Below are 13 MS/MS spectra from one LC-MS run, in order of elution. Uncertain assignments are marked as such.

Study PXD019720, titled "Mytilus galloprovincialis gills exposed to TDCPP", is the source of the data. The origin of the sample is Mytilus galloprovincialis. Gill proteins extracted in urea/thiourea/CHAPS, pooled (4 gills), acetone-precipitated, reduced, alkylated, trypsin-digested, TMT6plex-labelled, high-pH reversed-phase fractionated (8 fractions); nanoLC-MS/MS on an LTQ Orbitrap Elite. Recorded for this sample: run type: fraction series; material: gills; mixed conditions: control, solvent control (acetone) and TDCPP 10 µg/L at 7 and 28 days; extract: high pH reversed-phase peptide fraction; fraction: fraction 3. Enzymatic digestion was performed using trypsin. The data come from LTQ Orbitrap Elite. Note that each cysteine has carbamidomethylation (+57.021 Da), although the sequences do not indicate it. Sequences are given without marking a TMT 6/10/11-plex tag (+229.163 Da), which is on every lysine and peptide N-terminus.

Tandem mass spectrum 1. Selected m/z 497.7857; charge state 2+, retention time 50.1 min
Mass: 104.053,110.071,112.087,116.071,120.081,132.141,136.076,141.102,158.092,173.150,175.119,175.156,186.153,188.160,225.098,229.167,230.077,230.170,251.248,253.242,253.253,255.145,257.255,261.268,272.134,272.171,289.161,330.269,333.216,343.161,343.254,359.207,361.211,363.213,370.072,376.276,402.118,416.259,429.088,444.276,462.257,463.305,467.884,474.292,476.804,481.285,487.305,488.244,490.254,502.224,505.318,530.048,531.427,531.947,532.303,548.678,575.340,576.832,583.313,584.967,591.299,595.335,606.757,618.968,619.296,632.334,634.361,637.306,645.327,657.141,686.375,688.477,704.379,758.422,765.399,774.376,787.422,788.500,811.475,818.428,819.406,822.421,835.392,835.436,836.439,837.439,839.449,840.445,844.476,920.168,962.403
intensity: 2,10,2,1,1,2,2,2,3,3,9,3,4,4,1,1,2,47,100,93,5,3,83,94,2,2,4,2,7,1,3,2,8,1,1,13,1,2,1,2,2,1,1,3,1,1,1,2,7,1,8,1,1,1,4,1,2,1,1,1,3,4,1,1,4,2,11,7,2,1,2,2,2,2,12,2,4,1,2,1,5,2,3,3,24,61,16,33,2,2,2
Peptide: not identified

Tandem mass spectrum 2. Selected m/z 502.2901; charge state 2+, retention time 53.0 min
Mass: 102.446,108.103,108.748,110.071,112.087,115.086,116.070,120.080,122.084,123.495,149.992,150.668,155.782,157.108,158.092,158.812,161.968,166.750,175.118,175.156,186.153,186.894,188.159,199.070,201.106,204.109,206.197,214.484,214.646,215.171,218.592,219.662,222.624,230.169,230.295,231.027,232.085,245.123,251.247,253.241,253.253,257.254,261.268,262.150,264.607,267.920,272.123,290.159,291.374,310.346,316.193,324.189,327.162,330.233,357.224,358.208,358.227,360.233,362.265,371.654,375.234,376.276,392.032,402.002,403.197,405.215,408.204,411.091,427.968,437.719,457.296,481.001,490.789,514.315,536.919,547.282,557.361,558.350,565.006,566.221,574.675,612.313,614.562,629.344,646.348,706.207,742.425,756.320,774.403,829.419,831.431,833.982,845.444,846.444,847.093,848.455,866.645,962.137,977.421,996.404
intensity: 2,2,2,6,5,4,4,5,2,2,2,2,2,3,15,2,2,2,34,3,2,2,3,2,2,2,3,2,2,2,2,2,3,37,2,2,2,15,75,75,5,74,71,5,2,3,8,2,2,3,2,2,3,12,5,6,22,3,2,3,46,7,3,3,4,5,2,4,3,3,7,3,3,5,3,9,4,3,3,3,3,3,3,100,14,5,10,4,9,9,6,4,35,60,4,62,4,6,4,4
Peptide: QVGDLSR, 85%; or something unlisted, 15%
PTMs: only the fixed ones
Formula: C39[13C]4H75N12[15N]O14
Error: -0.4 ppm
Intensity explained: 35%
Cleavages seen: 6 of 6
Peak identities:
- immonium R-NH3, 112.087
- y1-H2O+, 157.108
- y1-NH3+, 158.092
- y1+, 175.118
- cleaved tag, 230.169
- y2-NH3+, 245.123
- y2+, 262.150
- VGD internal, 272.123
- a1+, 330.233
- y3-H2O+, 357.224
- y3-NH3+, 358.208
- b1+, 358.227
- y3+, 375.234
- b2+, 457.296
- b3+, 514.315
- y5+, 547.282
- b4-NH3+, 612.313
- b4+, 629.344
- y6+, 646.348
- b5+, 742.425

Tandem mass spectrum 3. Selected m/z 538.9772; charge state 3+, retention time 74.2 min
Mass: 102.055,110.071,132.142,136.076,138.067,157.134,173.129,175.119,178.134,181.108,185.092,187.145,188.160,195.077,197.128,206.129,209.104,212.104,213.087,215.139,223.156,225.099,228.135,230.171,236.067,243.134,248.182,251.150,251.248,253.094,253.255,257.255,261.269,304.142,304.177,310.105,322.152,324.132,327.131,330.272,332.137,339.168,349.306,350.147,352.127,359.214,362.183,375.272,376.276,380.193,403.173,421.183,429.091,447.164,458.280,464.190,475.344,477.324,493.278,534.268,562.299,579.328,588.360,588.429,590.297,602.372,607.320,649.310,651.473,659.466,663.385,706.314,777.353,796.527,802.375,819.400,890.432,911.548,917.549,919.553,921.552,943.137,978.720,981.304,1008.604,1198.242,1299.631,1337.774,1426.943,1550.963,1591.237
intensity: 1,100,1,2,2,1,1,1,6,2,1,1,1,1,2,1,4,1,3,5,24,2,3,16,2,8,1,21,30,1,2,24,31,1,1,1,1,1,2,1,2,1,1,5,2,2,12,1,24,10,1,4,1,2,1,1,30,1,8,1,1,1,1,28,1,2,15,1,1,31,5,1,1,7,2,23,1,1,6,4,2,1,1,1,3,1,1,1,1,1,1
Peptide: unassigned

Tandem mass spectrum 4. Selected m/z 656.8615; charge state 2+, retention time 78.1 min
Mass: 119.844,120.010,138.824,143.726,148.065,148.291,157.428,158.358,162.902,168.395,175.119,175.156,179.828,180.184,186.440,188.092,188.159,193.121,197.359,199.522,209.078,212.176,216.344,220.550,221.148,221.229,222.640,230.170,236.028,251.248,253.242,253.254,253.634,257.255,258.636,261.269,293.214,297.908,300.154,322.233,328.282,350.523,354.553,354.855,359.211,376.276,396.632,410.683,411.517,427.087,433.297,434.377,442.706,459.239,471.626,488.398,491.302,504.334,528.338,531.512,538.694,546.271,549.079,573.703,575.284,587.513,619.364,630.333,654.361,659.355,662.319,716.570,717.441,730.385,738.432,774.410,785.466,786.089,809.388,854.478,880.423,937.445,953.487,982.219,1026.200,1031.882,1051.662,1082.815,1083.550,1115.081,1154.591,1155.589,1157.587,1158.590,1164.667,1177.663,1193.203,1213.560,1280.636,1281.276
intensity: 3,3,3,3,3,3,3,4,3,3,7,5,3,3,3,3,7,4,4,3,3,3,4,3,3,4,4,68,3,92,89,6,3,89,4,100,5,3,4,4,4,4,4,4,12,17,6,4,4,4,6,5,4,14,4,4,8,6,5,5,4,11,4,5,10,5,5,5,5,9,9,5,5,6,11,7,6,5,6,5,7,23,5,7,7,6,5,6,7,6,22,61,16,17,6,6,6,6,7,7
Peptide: ETDSFAGK, 65%; or something unlisted, 35%
Peak identities:
- cleaved tag, 230.170
- b1+, 359.211
- y1+, 376.276
- y2+, 433.297
- y3+, 504.334
- b3+, 575.284
- b4+, 662.319
- y5+, 738.432
- b5+, 809.388
- b6+, 880.423
- b7+, 937.445

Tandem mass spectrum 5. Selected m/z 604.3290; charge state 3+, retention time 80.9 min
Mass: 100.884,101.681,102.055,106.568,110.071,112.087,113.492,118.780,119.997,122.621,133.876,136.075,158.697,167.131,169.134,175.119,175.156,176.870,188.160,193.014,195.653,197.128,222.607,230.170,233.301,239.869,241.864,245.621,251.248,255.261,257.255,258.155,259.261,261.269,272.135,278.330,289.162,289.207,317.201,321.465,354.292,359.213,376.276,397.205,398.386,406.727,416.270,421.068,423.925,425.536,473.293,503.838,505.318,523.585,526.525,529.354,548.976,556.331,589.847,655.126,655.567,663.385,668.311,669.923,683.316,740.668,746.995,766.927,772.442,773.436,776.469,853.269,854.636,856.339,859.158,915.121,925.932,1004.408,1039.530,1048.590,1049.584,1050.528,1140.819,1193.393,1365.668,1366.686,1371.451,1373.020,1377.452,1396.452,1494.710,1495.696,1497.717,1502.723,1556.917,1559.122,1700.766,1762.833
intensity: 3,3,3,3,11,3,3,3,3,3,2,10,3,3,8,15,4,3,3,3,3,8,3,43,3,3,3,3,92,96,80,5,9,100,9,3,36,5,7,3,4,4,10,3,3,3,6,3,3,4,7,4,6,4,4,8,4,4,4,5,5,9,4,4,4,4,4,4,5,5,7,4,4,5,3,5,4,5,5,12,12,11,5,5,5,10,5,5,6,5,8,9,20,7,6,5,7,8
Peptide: SVLNEYDKDNR, 75%; or something unlisted, 25%
Peak identities:
- immonium E, 102.055
- immonium R-NH3, 112.087
- immonium Y, 136.075
- y1+, 175.119
- cleaved tag, 230.170
- y2-NH3+, 272.135
- y2+, 289.162
- a1+, 289.207
- b1+, 317.201
- b2+, 416.270
- b3+, 529.354
- b5+, 772.442
- y6+, 1039.530
- b7+, 1050.528

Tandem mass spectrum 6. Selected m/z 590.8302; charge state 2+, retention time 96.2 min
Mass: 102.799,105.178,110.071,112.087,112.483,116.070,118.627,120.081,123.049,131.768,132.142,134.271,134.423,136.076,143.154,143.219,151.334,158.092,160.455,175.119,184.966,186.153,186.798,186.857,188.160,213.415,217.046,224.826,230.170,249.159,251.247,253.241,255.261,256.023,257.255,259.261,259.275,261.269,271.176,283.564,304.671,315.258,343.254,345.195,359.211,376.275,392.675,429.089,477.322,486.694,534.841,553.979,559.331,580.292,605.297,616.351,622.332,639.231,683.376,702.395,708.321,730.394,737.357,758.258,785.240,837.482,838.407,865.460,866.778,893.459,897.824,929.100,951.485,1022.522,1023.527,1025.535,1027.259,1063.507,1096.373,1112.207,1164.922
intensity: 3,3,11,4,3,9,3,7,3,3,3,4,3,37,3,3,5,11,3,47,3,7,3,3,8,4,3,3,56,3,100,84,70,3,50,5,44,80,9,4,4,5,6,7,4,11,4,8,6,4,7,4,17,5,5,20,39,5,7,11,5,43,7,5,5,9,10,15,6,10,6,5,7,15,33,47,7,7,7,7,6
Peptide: LTDGNYLR, 95%
PTMs: only the fixed ones
Formula: C49[13C]4H86N13[15N]O16
Error: +0.7 ppm
Intensity explained: 30%
Cleavages seen: 7 of 7
Peak identities:
- immonium R-NH3, 112.087
- immonium Y, 136.076
- y1-NH3+, 158.092
- y1+, 175.119
- cleaved tag, 230.170
- y2-NH3+, 271.176
- a1+, 315.258
- b1+, 343.254
- b3+, 559.331
- b4+, 616.351
- y5+, 622.332
- a5+, 702.395
- b5+, 730.394
- y6+, 737.357
- y7+, 838.407
- a6+, 865.460
- b6+, 893.459

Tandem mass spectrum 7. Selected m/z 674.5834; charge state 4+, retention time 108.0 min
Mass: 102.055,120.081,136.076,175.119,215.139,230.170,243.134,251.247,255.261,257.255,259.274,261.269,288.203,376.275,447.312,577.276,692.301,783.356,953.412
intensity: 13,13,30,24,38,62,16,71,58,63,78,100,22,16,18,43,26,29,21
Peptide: no peptide assigned

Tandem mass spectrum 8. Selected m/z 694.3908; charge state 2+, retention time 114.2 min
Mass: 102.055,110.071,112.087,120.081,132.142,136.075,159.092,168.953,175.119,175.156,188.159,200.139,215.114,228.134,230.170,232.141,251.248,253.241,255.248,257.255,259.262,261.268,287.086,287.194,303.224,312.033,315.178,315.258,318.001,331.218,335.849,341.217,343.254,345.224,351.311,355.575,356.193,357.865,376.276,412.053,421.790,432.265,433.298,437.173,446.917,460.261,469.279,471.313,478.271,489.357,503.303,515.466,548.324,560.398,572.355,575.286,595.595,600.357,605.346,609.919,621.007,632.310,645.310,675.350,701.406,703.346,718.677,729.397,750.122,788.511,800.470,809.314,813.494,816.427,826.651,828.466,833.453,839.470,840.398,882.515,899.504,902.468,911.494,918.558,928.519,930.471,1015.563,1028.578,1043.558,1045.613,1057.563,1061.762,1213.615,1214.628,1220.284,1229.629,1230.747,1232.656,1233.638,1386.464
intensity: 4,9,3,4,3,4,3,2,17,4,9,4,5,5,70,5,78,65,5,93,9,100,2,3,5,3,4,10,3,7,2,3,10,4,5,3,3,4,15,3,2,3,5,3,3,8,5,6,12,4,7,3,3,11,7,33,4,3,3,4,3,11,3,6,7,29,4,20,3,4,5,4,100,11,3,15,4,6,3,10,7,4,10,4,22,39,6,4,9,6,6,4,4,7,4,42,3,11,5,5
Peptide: TELQINDAVR, 60%; or something unlisted, 40%
Peak identities:
- immonium E, 102.055
- immonium R-NH3, 112.087
- y1+, 175.119
- cleaved tag, 230.170
- a1+, 303.224
- b1+, 331.218
- y3+, 345.224
- a2+, 432.265
- b2+, 460.261
- b4+, 701.406
- a7+, 1015.563
- b7+, 1043.558
- y9+, 1057.563

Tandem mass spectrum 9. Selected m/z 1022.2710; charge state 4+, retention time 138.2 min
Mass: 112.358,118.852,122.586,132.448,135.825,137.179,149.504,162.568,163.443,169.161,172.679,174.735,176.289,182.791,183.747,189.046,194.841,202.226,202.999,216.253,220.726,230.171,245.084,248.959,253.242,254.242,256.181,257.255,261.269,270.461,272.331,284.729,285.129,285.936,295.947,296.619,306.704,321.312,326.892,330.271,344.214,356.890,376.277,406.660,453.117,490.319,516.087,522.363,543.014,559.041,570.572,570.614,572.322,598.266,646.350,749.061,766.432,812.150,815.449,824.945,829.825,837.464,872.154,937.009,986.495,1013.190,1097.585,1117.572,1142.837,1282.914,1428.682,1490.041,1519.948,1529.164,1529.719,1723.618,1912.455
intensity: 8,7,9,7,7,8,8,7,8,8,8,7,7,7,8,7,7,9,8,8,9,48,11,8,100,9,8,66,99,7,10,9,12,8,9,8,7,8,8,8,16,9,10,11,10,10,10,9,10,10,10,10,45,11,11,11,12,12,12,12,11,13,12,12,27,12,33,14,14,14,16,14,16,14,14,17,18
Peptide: NLDGLEDNKGQLDEEKGDDESPYAFENK, 90%
PTMs: only the fixed ones
Formula: C165[13C]16H281N39[15N]4O63
Error: +0.6 ppm
Intensity explained: 20%
Cleavages seen: 9 of 27
Peak identities:
- cleaved tag, 230.171
- b1+, 344.214
- y1+, 376.277
- y2+, 490.319
- b3+, 572.322
- y4+, 766.432
- y5+, 837.464
- b7+, 986.495
- y7+, 1097.585
- y10+, 1428.682

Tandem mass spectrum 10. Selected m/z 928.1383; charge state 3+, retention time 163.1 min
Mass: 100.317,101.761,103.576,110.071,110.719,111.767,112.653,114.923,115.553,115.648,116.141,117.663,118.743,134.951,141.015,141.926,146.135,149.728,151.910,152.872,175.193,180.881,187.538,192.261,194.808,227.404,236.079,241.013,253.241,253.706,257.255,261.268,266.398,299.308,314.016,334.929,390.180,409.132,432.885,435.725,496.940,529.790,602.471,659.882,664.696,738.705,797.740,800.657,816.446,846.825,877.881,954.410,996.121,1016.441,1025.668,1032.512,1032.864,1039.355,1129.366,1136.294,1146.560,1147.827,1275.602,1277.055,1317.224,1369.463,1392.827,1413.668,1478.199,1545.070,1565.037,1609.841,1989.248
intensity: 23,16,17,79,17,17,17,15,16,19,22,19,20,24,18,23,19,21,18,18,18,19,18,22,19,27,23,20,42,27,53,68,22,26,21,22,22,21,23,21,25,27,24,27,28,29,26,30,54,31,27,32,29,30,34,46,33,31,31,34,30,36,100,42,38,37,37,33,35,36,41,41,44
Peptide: no peptide assigned

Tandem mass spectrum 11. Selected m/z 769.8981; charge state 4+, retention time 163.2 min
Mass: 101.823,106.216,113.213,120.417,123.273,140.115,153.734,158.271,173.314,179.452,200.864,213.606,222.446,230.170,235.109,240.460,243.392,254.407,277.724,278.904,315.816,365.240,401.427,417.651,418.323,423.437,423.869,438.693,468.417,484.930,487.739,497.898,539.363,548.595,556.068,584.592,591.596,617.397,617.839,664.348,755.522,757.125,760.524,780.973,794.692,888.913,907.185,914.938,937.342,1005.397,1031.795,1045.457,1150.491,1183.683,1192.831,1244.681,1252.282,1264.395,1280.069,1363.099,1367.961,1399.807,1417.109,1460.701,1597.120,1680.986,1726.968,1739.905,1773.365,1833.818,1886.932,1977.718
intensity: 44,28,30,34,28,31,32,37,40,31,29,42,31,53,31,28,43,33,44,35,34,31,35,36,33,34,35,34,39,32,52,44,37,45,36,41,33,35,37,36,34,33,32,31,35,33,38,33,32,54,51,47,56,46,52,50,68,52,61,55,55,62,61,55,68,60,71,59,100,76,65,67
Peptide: not identified

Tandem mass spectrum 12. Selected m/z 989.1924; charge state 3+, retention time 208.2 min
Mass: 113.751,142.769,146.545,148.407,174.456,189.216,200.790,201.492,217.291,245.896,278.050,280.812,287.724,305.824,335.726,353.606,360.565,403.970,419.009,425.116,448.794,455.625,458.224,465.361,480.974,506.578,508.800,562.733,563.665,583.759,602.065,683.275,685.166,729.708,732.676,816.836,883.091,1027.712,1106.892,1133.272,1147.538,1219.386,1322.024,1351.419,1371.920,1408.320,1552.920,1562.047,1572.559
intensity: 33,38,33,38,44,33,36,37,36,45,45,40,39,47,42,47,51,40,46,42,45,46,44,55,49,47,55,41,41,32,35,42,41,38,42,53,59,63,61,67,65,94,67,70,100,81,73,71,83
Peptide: none found

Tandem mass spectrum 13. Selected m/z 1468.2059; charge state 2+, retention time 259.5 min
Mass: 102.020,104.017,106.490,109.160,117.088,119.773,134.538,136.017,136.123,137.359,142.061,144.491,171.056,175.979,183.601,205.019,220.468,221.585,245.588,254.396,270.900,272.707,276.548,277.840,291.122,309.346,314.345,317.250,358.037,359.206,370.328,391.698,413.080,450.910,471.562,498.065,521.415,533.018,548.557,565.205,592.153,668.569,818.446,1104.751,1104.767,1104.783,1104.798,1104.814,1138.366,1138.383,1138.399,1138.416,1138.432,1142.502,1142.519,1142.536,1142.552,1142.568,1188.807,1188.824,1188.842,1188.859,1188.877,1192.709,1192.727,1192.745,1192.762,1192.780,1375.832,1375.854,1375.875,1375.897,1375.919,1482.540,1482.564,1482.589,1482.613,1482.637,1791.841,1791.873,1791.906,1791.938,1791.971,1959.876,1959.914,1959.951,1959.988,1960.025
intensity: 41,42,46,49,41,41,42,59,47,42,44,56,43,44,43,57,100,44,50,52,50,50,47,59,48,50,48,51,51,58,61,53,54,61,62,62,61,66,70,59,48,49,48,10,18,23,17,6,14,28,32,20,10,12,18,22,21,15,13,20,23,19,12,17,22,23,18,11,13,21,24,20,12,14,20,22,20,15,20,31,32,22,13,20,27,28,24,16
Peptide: unassigned